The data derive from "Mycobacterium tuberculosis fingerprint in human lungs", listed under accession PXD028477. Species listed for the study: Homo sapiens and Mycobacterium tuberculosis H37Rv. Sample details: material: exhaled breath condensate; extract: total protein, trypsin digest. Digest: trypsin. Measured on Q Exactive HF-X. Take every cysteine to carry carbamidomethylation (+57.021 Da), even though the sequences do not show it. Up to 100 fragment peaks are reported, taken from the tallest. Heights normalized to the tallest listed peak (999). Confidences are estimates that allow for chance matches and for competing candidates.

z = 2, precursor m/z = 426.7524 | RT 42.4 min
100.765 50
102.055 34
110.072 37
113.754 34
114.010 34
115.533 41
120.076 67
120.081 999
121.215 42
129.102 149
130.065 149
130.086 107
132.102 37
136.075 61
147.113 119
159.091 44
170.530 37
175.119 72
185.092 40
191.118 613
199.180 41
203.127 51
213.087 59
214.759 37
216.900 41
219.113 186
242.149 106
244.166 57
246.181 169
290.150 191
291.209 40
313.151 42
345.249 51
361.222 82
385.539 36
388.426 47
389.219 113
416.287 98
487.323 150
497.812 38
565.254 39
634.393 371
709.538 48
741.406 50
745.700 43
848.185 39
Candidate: AFFAAVVK [confident]
Elemental formula: C43H65N9O9
Theoretical neutral mass: 851.4905 Da
Error: -0.3 ppm
Intensity explained: 70%
From protein: Probable transcriptional regulatory protein (Probably TetR-family) (Rv3295, P96900)
Position in protein: 58-65
Protein's organism: Mycobacterium tuberculosis
Precursor neutral mass: 851.490 Da
Peak assignments:
m/z 120.081: immonium F
m/z 191.118: a_2
m/z 634.393: y_6
m/z 290.150: internal-FAA
m/z 219.113: b_2
m/z 246.181: y_2
m/z 487.323: y_5
m/z 129.102: y_1-H2O
m/z 147.113: y_1
m/z 389.219: internal-FAAV
m/z 130.086: y_1-NH3
m/z 242.149: internal-AAV
m/z 416.287: y_4
m/z 244.166: y_5++
m/z 345.249: y_3